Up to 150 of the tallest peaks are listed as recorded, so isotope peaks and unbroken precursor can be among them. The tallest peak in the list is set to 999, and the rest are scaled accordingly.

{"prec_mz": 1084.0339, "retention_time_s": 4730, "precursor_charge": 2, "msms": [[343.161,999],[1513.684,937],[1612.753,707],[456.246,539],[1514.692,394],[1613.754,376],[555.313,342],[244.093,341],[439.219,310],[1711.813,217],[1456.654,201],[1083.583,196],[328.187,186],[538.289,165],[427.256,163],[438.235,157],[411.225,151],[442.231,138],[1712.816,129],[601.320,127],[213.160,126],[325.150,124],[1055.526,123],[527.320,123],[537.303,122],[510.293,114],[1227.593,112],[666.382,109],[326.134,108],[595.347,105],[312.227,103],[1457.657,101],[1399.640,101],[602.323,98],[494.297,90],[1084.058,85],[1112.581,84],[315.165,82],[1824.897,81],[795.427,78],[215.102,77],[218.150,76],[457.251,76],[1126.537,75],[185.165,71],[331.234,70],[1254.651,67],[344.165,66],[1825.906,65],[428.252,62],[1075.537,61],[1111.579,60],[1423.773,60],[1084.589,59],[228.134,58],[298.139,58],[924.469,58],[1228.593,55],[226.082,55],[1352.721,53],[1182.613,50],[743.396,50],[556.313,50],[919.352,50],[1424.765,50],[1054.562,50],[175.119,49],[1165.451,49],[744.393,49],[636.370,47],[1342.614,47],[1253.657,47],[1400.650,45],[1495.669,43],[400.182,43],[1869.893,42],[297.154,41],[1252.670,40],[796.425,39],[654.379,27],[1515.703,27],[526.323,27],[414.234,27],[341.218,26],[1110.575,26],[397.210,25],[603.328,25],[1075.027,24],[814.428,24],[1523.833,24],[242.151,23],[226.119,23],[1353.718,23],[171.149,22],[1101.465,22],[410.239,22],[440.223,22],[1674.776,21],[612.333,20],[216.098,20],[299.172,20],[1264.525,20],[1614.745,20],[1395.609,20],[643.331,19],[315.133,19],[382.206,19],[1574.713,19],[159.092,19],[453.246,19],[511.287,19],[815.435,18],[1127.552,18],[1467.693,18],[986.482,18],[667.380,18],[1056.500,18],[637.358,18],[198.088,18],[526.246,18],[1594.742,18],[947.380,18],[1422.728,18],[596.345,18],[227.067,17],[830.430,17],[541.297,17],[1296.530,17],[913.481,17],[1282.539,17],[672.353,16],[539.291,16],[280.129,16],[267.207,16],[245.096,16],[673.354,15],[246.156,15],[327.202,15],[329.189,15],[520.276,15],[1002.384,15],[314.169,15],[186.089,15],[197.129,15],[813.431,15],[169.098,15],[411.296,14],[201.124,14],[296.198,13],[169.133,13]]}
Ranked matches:
1) QDVLVVGGGDTAMEEATYLAK (99%)
Calculated monoisotopic mass: 2166.0515 Da | Error: +0.8 ppm | Matched intensity: 74% | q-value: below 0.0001 | Source protein: Thioredoxin reductase (trxB, Q1DAY1) | Organism: Myxococcus xanthus | Precursor neutral mass: 2166.053 Da
Explained peaks: 218.150 is y(2) | 331.234 is y(3) | 494.297 is y(4) | 595.347 is y(5) | 666.382 is y(6) | 795.427 is y(7) | 924.469 is y(8) | 1126.537 is y(10) | 1227.593 is y(11) | 1342.614 is y(12) | 1399.640 is y(13) | 1456.654 is y(14) | 1513.684 is y(15) | 1612.753 is y(16) | 1711.813 is y(17) | 1824.897 is y(18) | 244.093 is b(2) | 343.161 is b(3) | 456.246 is b(4) | 555.313 is b(5) | 654.379 is b(6) | 201.124 is y(2)-NH3 | 1495.669 is y(15)-H2O | 1594.742 is y(16)-H2O | 226.082 is b(2)-H2O | 227.067 is b(2)-NH3 | 325.150 is b(3)-H2O | 326.134 is b(3)-NH3 | 438.235 is b(4)-H2O | 439.219 is b(4)-NH3 | 537.303 is b(5)-H2O | 538.289 is b(5)-NH3 | 636.370 is b(6)-H2O | 637.358 is b(6)-NH3 | 216.098 is a(2) | 315.165 is a(3) | 428.252 is a(4) | 527.320 is a(5) | 1075.027 is prec-H2O 2+ | 185.165 is VL-CO internal | 213.160 is VL internal | 215.102 is DV internal | 312.227 is VLV internal | 328.187 is DVL internal | 411.296 is VLVV internal | 427.256 is DVLV internal | 245.096 is b(2) iso1 | 329.189 is DVL internal iso1 | 344.165 is b(3) iso1 | 440.223 is b(4)-NH3 iso1 | 457.251 is b(4) iso1 | 539.291 is b(5)-NH3 iso1 | 556.313 is b(5) iso1 | 596.345 is y(5) iso1 | 667.380 is y(6) iso1 | 796.425 is y(7) iso1 | 1075.537 is prec-H2O 2+ iso1 | 1228.593 is y(11) iso1 | 1400.650 is y(13) iso1 | 1457.657 is y(14) iso1 | 1514.692 is y(15) iso1 | 1515.703 is y(15) iso2 | 1613.754 is y(16) iso1 | 1614.745 is y(16) iso2 | 1712.816 is y(17) iso1 | 1825.906 is y(18) iso1
Likely co-fragmented peptide: WGVSAAAVAVAAGPAAAAAPVEEK (2+, m/z 1082.57): 601.320 is y(5) | 672.353 is y(6) | 743.396 is y(7) | 813.431 is b(9) | 814.428 is y(8) | 1054.562 is b(12) | 1110.575 is y(12)

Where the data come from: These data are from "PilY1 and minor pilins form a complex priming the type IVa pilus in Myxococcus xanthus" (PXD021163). The material is from Myxococcus xanthus DK 1622. The sample: strain: DK1622 derivative. Digestion of the proteins employed trypsin. Note that the instrument was Q Exactive.